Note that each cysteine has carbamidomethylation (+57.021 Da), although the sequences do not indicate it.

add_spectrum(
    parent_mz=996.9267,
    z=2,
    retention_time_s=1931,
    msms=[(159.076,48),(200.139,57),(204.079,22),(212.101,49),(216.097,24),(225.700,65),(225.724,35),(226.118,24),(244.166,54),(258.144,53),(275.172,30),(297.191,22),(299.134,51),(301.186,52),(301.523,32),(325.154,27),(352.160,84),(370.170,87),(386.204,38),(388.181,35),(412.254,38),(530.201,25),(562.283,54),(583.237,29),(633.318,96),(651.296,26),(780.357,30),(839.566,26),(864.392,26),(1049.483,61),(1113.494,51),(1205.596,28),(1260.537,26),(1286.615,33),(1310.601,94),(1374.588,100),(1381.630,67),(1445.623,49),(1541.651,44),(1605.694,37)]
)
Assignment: SAGTACAGGFTMTM[Oxidation]AGTEQK
Match confidence: 0.85
Other contenders: SAGTACAGGFTM[Oxidation]TMAGTEQK 0.15
The peaks do not settle the modification site.
Theoretical neutral mass: 1991.8387 Da | Share of listed intensity explained: 56% | Bond coverage: 11 of 19 | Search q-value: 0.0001 | Stretches of unproven order: S1-A2, T4-A5, T11-T13, G16-E18, Q19-K20
Labelled peaks, taking the likeliest candidate: {"159.076": "b2", "216.097": "b3", "258.144": "y2-NH3", "275.172": "y2", "299.134": "b4-H2O", "370.170": "b5-H2O", "386.204": "y3-H2O", "388.181": "b5", "530.201": "b6-H2O", "562.283": "y5", "633.318": "y6", "780.357": "y7", "864.392": "y8-NH3", "1113.494": "y10", "1260.537": "y11", "1310.601": "y13-CH4SO", "1374.588": "y13", "1381.630": "y14-CH4SO", "1445.623": "y14", "1605.694": "y15"}

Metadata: Taxonomy: Streptomyces peucetius subsp. caesius. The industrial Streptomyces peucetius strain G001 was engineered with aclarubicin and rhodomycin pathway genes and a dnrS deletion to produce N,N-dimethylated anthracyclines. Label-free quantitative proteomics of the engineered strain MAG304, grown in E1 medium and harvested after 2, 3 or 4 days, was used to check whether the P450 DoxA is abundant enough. Digestion protease: trypsin. The measurements used Q Exactive HF as the mass spectrometer and HCD for fragmentation.